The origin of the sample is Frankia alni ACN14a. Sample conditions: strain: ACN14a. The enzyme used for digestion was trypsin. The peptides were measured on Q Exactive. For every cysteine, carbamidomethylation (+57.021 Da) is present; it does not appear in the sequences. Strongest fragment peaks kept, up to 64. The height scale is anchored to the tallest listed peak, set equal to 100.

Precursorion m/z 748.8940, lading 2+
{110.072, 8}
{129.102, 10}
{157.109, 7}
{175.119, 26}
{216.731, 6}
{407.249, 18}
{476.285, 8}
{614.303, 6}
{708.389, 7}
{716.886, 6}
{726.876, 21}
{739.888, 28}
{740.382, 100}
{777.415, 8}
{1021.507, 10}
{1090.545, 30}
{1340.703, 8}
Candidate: RLHPSETAELTSR
P(correct): 0.99
Modified residues: none
Backbone bonds with an ion: 6 of 12
Protein's organism: Frankia alni
Order not shown by the fragments: P4-E6, T7-E9, L10-S12
Assigned peaks:
| m/z | ion |
|---|---|
| 740.382 | precursor-NH3 2+ |
| 1090.545 | y10 |
| 739.888 | precursor-H2O 2+ |
| 175.119 | y1 |
| 407.249 | b3 |
| 1021.507 | b9 |
| 476.285 | y4 |
| 110.072 | immonium H |
| 777.415 | y7 |
| 1340.703 | y12 |
| 157.109 | y1-H2O |
| 614.303 | y11 2+ |